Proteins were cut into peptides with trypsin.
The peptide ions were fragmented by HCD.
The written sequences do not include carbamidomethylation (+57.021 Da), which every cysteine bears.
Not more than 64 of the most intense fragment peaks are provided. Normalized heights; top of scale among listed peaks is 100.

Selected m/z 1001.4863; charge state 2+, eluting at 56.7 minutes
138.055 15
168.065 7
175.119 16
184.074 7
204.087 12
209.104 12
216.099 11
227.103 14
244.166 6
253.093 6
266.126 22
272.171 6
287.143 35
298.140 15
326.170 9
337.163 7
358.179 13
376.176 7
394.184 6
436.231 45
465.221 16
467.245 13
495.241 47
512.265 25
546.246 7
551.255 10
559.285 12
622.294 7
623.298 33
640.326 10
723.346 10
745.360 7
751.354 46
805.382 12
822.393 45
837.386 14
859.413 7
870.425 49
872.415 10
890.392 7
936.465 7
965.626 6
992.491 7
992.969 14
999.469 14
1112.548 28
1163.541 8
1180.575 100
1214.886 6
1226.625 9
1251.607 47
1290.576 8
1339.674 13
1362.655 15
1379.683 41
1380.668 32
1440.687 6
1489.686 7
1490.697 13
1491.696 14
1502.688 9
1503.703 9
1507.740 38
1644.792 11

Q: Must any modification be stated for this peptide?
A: Yes, this peptide has acetylation on the N-terminus.

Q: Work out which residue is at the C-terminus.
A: Arginine, i.e. R.

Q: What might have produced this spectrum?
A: [+42.0106]-MLAHQQAPFVNTADFNR
Probability: 99%
Close rivals: none close

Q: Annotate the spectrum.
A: 1180.575 is y10 | 1251.607 is y11 | 495.241 is b4 | 751.354 is b6 | 822.393 is b7 | 436.231 is y3 | 1379.683 is y12 | 1507.740 is y13 | 287.143 is b2 | 623.298 is b5 | 1380.668 is b12 | 266.126 is internal-HQ | 465.221 is internal-AHQQ | 175.119 is y1 | 1362.655 is b12-18 | 837.386 is y7 | 992.969 is precursor-17^2+ | 1491.696 is y13-17 M+1 | 1490.697 is y13-17 | 467.245 is a4 | 358.179 is b3 | 209.104 is internal-AH | 559.285 is internal-PFVNT | 216.099 is internal-NT | 1644.792 is y14 | 640.326 is b11^2+ | 723.346 is y6 | 551.255 is y4 | 1163.541 is y10-17 | 745.360 is y13-18^2+ | 992.491 is precursor-18^2+ | 622.294 is y5 | 337.163 is internal-AHQ | 936.465 is y8 | 394.184 is internal-HQQ

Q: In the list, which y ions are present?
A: y1, y3, y4, y5, y6, y7, y8, y10, y11, y12, y13 and y14.

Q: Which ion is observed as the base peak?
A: The peak at m/z 1180.575 comes from y10, that is, the last 10 residues (PFVNTADFNR), charge 1+.

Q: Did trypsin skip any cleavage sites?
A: It has none.

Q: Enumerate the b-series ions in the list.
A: b2, b3, b4, b5, b6, b7, b11 and b12.